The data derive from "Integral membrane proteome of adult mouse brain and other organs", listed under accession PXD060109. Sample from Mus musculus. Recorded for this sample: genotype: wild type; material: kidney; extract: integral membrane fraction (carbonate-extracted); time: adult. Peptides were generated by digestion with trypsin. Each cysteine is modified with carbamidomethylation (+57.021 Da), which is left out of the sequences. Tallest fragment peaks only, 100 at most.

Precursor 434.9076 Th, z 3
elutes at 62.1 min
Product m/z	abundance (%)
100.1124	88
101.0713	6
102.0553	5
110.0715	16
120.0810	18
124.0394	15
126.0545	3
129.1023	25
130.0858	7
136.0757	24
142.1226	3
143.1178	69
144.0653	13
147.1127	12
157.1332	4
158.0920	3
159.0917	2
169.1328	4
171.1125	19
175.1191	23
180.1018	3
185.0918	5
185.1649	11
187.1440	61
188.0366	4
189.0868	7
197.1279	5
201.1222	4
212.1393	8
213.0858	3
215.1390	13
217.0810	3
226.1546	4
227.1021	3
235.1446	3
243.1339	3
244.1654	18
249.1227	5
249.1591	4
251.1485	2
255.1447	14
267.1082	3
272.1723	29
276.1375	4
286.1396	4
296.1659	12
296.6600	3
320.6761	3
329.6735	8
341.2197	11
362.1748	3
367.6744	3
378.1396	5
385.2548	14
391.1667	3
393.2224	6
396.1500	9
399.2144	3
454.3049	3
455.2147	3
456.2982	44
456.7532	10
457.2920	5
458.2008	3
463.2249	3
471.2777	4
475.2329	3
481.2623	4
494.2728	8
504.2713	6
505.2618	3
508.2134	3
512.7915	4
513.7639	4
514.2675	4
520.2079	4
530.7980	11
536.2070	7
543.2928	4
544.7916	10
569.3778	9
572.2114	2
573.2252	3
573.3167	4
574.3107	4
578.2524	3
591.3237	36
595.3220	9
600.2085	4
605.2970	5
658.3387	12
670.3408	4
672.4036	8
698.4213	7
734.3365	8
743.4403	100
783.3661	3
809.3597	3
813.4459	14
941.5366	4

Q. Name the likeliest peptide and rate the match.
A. TIM(+15.99)KDEIAIPR
Estimated confidence: 99%

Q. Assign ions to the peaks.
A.
* 175.12 = y1+
* 272.17 = y2+
* 385.25 = y3+
* 456.30 = y4+
* 569.38 = y5+
* 698.42 = y6+
* 813.45 = y7+
* 941.54 = y8+
* 471.28 = y8++
* 544.79 = y9++
* 215.14 = b2+
* 362.17 = b3+
* 605.30 = b5+
* 734.34 = b6+
* 367.67 = b6++
* 158.09 = y1-NH3+
* 255.14 = y2-NH3+
* 512.79 = y9-CH4SO++
* 197.13 = b2-H2O+
* 670.34 = b6-CH4SO+
* 187.14 = a2+
* 391.17 = int M(+15.99)KD
* 520.21 = int M(+15.99)KDE
* 102.06 = E immonium

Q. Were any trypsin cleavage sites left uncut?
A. Missed cleavage count: 1; located after K4.

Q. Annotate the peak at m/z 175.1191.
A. Peak at m/z 175.1191, assigned y1+: the last residue (R), charge 1+.